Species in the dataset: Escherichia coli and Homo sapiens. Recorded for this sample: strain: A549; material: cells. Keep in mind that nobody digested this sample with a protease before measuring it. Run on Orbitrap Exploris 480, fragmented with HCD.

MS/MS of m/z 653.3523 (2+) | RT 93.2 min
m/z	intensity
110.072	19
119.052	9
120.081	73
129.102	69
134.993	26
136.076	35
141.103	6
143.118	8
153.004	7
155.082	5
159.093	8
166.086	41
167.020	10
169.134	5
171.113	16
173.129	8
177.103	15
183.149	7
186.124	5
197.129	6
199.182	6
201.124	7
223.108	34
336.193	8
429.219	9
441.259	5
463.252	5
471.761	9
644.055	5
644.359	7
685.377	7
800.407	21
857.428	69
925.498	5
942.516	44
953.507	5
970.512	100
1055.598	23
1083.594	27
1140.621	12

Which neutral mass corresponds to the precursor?
With 1.00728 as the proton mass, (m/z − 1.00728) × 2 = 1304.690 Da.

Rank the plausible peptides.
- NRLGPFDGLLGF (prob. 99%)

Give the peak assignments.
F immonium at 120.081, internal LG-CO at 143.118, internal GP at 155.082, y1 at 166.086, internal LG at 171.113, y2 at 223.108, y3 at 336.193, b8++ at 429.219, b4 at 441.259, b6 at 685.377, b7 at 800.407, b8 at 857.428, a9 at 942.516, b9 at 970.512, a10 at 1055.598, b10 at 1083.594, b11 at 1140.621

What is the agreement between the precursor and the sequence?
Theoretical m/z 653.3511; mass error +1.8 ppm.

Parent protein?
Esterase OVCA2 (OVCA2, Q8WZ82, Homo sapiens), residues 107 to 118.